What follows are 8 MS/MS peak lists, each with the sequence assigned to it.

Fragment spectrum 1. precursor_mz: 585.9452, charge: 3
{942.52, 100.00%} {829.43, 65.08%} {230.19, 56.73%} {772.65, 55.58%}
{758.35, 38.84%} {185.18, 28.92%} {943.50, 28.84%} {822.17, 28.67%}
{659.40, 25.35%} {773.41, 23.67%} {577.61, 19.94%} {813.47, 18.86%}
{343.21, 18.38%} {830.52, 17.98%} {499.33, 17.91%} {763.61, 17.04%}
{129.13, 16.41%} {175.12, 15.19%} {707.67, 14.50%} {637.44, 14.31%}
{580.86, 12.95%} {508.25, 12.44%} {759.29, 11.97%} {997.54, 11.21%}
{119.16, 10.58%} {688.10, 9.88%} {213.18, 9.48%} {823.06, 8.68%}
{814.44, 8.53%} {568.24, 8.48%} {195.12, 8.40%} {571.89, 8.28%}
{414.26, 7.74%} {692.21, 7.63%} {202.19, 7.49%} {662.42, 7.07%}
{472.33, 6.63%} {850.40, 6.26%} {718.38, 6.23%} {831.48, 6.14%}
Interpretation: IVEDEPNKIC[+125.0477]EADR (90%)
Peaks accounted for:
{942.52, 100.00%} [none] {829.43, 65.08%} [none] {230.19, 56.73%} [none] {772.65, 55.58%} [y12++]
{758.35, 38.84%} [none] {185.18, 28.92%} [a2] {943.50, 28.84%} [none] {822.17, 28.67%} [y13++]
{659.40, 25.35%} [none] {773.41, 23.67%} [none] {577.61, 19.94%} [none] {813.47, 18.86%} [none]
{343.21, 18.38%} [y3-H2O] {830.52, 17.98%} [none] {499.33, 17.91%} [none] {763.61, 17.04%} [none]
{129.13, 16.41%} [none] {175.12, 15.19%} [y1] {707.67, 14.50%} [y11++] {637.44, 14.31%} [none]
{580.86, 12.95%} [none] {508.25, 12.44%} [none] {759.29, 11.97%} [none] {997.54, 11.21%} [none]
{119.16, 10.58%} [none] {688.10, 9.88%} [none] {213.18, 9.48%} [b2] {823.06, 8.68%} [none]
{814.44, 8.53%} [none] {568.24, 8.48%} [b5-H2O] {195.12, 8.40%} [b2-H2O] {571.89, 8.28%} [none]
{414.26, 7.74%} [none] {692.21, 7.63%} [none] {202.19, 7.49%} [none] {662.42, 7.07%} [none]
{472.33, 6.63%} [none] {850.40, 6.26%} [none] {718.38, 6.23%} [y5] {831.48, 6.14%} [none]

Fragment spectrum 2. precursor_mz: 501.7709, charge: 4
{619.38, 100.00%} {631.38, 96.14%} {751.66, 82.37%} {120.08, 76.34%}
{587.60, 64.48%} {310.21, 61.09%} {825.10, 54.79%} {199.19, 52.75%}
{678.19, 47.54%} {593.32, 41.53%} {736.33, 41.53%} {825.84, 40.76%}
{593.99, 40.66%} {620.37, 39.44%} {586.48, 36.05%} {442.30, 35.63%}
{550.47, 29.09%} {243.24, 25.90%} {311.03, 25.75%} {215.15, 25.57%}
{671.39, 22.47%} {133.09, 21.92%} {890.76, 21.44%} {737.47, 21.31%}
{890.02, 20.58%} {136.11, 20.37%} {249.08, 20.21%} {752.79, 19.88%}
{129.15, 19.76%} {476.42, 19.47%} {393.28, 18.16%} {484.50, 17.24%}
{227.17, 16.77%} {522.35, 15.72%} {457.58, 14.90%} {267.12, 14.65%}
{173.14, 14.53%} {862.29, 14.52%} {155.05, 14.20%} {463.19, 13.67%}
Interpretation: ILEFFGLKKEEC[+125.0477]PAVR (90%)
Peaks accounted for:
{619.38, 100.00%} [none] {631.38, 96.14%} [y15+++] {751.66, 82.37%} [y12++] {120.08, 76.34%} [immonium F]
{587.60, 64.48%} [none] {310.21, 61.09%} [none] {825.10, 54.79%} [y13++] {199.19, 52.75%} [a2]
{678.19, 47.54%} [y11++] {593.32, 41.53%} [none] {736.33, 41.53%} [none] {825.84, 40.76%} [none]
{593.99, 40.66%} [none] {620.37, 39.44%} [none] {586.48, 36.05%} [none] {442.30, 35.63%} [y4]
{550.47, 29.09%} [y13+++] {243.24, 25.90%} [none] {311.03, 25.75%} [none] {215.15, 25.57%} [none]
{671.39, 22.47%} [none] {133.09, 21.92%} [none] {890.76, 21.44%} [none] {737.47, 21.31%} [none]
{890.02, 20.58%} [none] {136.11, 20.37%} [none] {249.08, 20.21%} [none] {752.79, 19.88%} [none]
{129.15, 19.76%} [none] {476.42, 19.47%} [none] {393.28, 18.16%} [none] {484.50, 17.24%} [none]
{227.17, 16.77%} [b2] {522.35, 15.72%} [none] {457.58, 14.90%} [none] {267.12, 14.65%} [none]
{173.14, 14.53%} [y3++] {862.29, 14.52%} [none] {155.05, 14.20%} [none] {463.19, 13.67%} [none]

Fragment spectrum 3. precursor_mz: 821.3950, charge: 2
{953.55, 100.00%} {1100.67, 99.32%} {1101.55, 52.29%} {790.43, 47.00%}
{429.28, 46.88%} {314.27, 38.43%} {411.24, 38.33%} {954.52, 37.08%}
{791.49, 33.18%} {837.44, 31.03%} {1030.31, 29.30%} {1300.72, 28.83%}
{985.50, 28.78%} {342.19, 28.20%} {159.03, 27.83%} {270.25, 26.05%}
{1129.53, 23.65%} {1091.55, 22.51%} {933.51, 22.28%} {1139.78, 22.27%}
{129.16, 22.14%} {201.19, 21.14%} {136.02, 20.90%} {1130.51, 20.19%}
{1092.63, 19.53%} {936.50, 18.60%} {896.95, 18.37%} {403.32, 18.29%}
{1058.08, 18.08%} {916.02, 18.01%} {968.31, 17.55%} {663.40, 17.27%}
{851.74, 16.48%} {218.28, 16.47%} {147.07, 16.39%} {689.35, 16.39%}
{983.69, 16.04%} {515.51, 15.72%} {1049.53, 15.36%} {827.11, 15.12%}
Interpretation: LC[+125.0477]SLFYTNEEVAK (90%)
Peaks accounted for:
{953.55, 100.00%} [y8] {1100.67, 99.32%} [y9] {1101.55, 52.29%} [y9 M+1] {790.43, 47.00%} [y7]
{429.28, 46.88%} [b3] {314.27, 38.43%} [a2] {411.24, 38.33%} [b3-H2O] {954.52, 37.08%} [y8 M+1]
{791.49, 33.18%} [none] {837.44, 31.03%} [none] {1030.31, 29.30%} [none] {1300.72, 28.83%} [y11]
{985.50, 28.78%} [none] {342.19, 28.20%} [b2] {159.03, 27.83%} [none] {270.25, 26.05%} [none]
{1129.53, 23.65%} [none] {1091.55, 22.51%} [none] {933.51, 22.28%} [none] {1139.78, 22.27%} [none]
{129.16, 22.14%} [y1-H2O] {201.19, 21.14%} [y2-NH3] {136.02, 20.90%} [immonium Y] {1130.51, 20.19%} [none]
{1092.63, 19.53%} [none] {936.50, 18.60%} [y8-NH3] {896.95, 18.37%} [none] {403.32, 18.29%} [none]
{1058.08, 18.08%} [none] {916.02, 18.01%} [none] {968.31, 17.55%} [none] {663.40, 17.27%} [none]
{851.74, 16.48%} [none] {218.28, 16.47%} [y2] {147.07, 16.39%} [y1] {689.35, 16.39%} [b5 or y6]
{983.69, 16.04%} [none] {515.51, 15.72%} [none] {1049.53, 15.36%} [b8-H2O] {827.11, 15.12%} [none]

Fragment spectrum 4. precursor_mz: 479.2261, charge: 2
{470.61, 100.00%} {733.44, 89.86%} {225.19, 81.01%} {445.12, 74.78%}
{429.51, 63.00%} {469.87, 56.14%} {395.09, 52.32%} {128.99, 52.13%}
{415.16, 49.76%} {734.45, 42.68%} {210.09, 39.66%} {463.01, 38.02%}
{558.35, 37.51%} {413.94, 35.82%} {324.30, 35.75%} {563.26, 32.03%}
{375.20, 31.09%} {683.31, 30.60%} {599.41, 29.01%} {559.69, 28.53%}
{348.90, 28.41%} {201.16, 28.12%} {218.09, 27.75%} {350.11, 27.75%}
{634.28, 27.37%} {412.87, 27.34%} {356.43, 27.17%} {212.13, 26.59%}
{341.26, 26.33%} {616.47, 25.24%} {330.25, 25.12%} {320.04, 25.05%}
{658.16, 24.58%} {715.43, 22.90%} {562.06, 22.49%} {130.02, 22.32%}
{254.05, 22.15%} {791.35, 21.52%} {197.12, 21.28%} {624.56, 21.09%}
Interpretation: SHVATC[+125.0477]SK (90%)
Peaks accounted for:
{470.61, 100.00%} [precursor-H2O++] {733.44, 89.86%} [y6] {225.19, 81.01%} [b2] {445.12, 74.78%} [none]
{429.51, 63.00%} [none] {469.87, 56.14%} [none] {395.09, 52.32%} [b4] {128.99, 52.13%} [none]
{415.16, 49.76%} [none] {734.45, 42.68%} [y6 M+1] {210.09, 39.66%} [none] {463.01, 38.02%} [none]
{558.35, 37.51%} [none] {413.94, 35.82%} [none] {324.30, 35.75%} [b3] {563.26, 32.03%} [y4]
{375.20, 31.09%} [none] {683.31, 30.60%} [none] {599.41, 29.01%} [none] {559.69, 28.53%} [none]
{348.90, 28.41%} [none] {201.16, 28.12%} [none] {218.09, 27.75%} [none] {350.11, 27.75%} [none]
{634.28, 27.37%} [y5] {412.87, 27.34%} [none] {356.43, 27.17%} [none] {212.13, 26.59%} [none]
{341.26, 26.33%} [none] {616.47, 25.24%} [none] {330.25, 25.12%} [none] {320.04, 25.05%} [none]
{658.16, 24.58%} [none] {715.43, 22.90%} [y6-H2O] {562.06, 22.49%} [none] {130.02, 22.32%} [none]
{254.05, 22.15%} [none] {791.35, 21.52%} [none] {197.12, 21.28%} [a2] {624.56, 21.09%} [none]

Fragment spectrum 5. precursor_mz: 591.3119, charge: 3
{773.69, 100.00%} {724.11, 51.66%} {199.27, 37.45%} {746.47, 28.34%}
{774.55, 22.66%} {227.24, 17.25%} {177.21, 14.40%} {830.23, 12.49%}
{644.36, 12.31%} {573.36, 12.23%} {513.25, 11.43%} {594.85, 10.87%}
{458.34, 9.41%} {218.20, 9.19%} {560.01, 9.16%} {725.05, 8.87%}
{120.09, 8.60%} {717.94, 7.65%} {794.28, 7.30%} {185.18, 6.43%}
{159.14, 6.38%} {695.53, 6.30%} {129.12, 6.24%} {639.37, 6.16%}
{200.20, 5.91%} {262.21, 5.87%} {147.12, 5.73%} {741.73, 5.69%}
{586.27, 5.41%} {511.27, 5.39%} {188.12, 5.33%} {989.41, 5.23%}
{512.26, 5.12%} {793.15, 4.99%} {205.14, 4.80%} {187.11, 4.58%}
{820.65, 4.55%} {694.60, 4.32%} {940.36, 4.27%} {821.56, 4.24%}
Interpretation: LIVGLMRPPAYC[+125.0477]DAK (90%)
Peaks accounted for:
{773.69, 100.00%} [y13++] {724.11, 51.66%} [y12++ or y5] {199.27, 37.45%} [a2] {746.47, 28.34%} [none]
{774.55, 22.66%} [none] {227.24, 17.25%} [b2] {177.21, 14.40%} [none] {830.23, 12.49%} [y14++]
{644.36, 12.31%} [none] {573.36, 12.23%} [y9++] {513.25, 11.43%} [none] {594.85, 10.87%} [none]
{458.34, 9.41%} [none] {218.20, 9.19%} [y2] {560.01, 9.16%} [none] {725.05, 8.87%} [none]
{120.09, 8.60%} [none] {717.94, 7.65%} [none] {794.28, 7.30%} [none] {185.18, 6.43%} [none]
{159.14, 6.38%} [none] {695.53, 6.30%} [y11++] {129.12, 6.24%} [y1-H2O] {639.37, 6.16%} [none]
{200.20, 5.91%} [none] {262.21, 5.87%} [none] {147.12, 5.73%} [y1] {741.73, 5.69%} [none]
{586.27, 5.41%} [none] {511.27, 5.39%} [none] {188.12, 5.33%} [none] {989.41, 5.23%} [y8]
{512.26, 5.12%} [none] {793.15, 4.99%} [none] {205.14, 4.80%} [none] {187.11, 4.58%} [none]
{820.65, 4.55%} [none] {694.60, 4.32%} [none] {940.36, 4.27%} [none] {821.56, 4.24%} [none]

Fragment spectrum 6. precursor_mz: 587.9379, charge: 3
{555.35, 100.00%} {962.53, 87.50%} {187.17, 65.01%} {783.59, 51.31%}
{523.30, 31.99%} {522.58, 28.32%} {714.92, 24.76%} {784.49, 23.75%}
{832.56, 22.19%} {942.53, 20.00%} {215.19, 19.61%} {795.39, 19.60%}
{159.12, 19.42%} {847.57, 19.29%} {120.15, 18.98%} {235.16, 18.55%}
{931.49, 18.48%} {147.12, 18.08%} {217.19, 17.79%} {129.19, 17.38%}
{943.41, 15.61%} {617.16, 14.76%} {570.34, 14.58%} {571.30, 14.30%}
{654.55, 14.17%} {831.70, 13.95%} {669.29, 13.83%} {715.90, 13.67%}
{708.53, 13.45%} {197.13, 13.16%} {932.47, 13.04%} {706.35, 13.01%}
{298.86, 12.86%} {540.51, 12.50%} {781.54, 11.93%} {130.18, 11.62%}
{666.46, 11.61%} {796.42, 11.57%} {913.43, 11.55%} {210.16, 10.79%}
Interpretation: VPHWYHFSC[+125.0477]FWK (90%)
Peaks accounted for:
{555.35, 100.00%} [y11+++] {962.53, 87.50%} [none] {187.17, 65.01%} [none] {783.59, 51.31%} [y10++]
{523.30, 31.99%} [none] {522.58, 28.32%} [none] {714.92, 24.76%} [y9++] {784.49, 23.75%} [none]
{832.56, 22.19%} [none] {942.53, 20.00%} [y6] {215.19, 19.61%} [none] {795.39, 19.60%} [y5]
{159.12, 19.42%} [immonium W] {847.57, 19.29%} [none] {120.15, 18.98%} [immonium F] {235.16, 18.55%} [none]
{931.49, 18.48%} [none] {147.12, 18.08%} [y1] {217.19, 17.79%} [none] {129.19, 17.38%} [y1-H2O]
{943.41, 15.61%} [none] {617.16, 14.76%} [none] {570.34, 14.58%} [none] {571.30, 14.30%} [none]
{654.55, 14.17%} [none] {831.70, 13.95%} [none] {669.29, 13.83%} [none] {715.90, 13.67%} [none]
{708.53, 13.45%} [y4] {197.13, 13.16%} [b2] {932.47, 13.04%} [none] {706.35, 13.01%} [none]
{298.86, 12.86%} [none] {540.51, 12.50%} [y7++] {781.54, 11.93%} [none] {130.18, 11.62%} [none]
{666.46, 11.61%} [none] {796.42, 11.57%} [y5 M+1] {913.43, 11.55%} [none] {210.16, 10.79%} [none]

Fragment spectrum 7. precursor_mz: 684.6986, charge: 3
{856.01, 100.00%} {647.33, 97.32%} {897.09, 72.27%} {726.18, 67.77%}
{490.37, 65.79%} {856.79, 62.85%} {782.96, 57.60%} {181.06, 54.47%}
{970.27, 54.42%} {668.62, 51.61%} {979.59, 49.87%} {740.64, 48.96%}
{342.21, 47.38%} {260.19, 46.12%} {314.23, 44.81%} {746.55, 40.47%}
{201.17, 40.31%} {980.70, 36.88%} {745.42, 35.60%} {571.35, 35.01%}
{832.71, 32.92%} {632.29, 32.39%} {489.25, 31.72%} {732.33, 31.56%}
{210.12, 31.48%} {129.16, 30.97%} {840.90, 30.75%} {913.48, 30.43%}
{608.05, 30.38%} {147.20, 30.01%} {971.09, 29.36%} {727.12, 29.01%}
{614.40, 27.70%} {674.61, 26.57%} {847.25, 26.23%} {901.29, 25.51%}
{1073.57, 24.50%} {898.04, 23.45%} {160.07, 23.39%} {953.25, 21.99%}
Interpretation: LC[+125.0477]FLDKVEPHATIAEIK (90%)
Peaks accounted for:
{856.01, 100.00%} [y15++] {647.33, 97.32%} [y16+++] {897.09, 72.27%} [b15++] {726.18, 67.77%} [y13++]
{490.37, 65.79%} [y9++] {856.79, 62.85%} [none] {782.96, 57.60%} [none] {181.06, 54.47%} [none]
{970.27, 54.42%} [y16++] {668.62, 51.61%} [y12++] {979.59, 49.87%} [y9] {740.64, 48.96%} [b12++]
{342.21, 47.38%} [b2] {260.19, 46.12%} [y2] {314.23, 44.81%} [a2] {746.55, 40.47%} [none]
{201.17, 40.31%} [none] {980.70, 36.88%} [y9 M+1] {745.42, 35.60%} [y7] {571.35, 35.01%} [y15+++]
{832.71, 32.92%} [b14++] {632.29, 32.39%} [none] {489.25, 31.72%} [b3] {732.33, 31.56%} [none]
{210.12, 31.48%} [none] {129.16, 30.97%} [y1-H2O] {840.90, 30.75%} [none] {913.48, 30.43%} [none]
{608.05, 30.38%} [none] {147.20, 30.01%} [y1] {971.09, 29.36%} [none] {727.12, 29.01%} [none]
{614.40, 27.70%} [none] {674.61, 26.57%} [y6] {847.25, 26.23%} [y15-H2O++] {901.29, 25.51%} [none]
{1073.57, 24.50%} [b8] {898.04, 23.45%} [none] {160.07, 23.39%} [none] {953.25, 21.99%} [b16++]

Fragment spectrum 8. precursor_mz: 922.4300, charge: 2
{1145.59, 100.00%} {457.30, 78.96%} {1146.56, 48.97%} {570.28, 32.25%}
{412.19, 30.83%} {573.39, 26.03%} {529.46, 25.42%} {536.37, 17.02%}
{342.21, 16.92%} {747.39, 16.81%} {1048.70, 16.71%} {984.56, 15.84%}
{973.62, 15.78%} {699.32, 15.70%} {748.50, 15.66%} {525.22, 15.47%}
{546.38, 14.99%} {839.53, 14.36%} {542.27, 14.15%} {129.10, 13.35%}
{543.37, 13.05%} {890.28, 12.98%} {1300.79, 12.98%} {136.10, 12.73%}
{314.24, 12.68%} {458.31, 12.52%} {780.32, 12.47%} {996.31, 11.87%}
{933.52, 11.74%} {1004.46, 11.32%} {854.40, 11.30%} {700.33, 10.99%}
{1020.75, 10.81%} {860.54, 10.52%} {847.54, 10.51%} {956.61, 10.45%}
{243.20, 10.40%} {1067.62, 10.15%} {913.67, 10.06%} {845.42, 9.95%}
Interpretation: C[+125.0477]IDLEPDNATTYVHK (90%)
Peaks accounted for:
{1145.59, 100.00%} [y10] {457.30, 78.96%} [b3] {1146.56, 48.97%} [y10 M+1] {570.28, 32.25%} [b4]
{412.19, 30.83%} [none] {573.39, 26.03%} [y10++] {529.46, 25.42%} [none] {536.37, 17.02%} [none]
{342.21, 16.92%} [b2] {747.39, 16.81%} [none] {1048.70, 16.71%} [y9] {984.56, 15.84%} [none]
{973.62, 15.78%} [none] {699.32, 15.70%} [b5] {748.50, 15.66%} [y6] {525.22, 15.47%} [none]
{546.38, 14.99%} [y4] {839.53, 14.36%} [none] {542.27, 14.15%} [a4] {129.10, 13.35%} [y1-H2O]
{543.37, 13.05%} [none] {890.28, 12.98%} [none] {1300.79, 12.98%} [none] {136.10, 12.73%} [immonium Y]
{314.24, 12.68%} [a2] {458.31, 12.52%} [b3 M+1] {780.32, 12.47%} [none] {996.31, 11.87%} [none]
{933.52, 11.74%} [y8] {1004.46, 11.32%} [none] {854.40, 11.30%} [none] {700.33, 10.99%} [none]
{1020.75, 10.81%} [none] {860.54, 10.52%} [none] {847.54, 10.51%} [none] {956.61, 10.45%} [none]
{243.20, 10.40%} [none] {1067.62, 10.15%} [none] {913.67, 10.06%} [precursor-H2O++] {845.42, 9.95%} [none]

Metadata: Organism of origin: Homo sapiens. The study asks how newly ubiquitinated alpha-synuclein is trafficked and degraded, using a fluorescence complementation assay in living cells. Alpha-synuclein immunoprecipitates from HEK293 cells co-expressing alpha-synuclein with wild-type or conjugation-deficient (deltaGG) ubiquitin were analysed by label-free LC-MS/MS to find interacting proteins and ubiquitin chain types. The proteins underwent trypsin digestion. Fragments were measured at unit resolution, so match them within 0.5 m/z.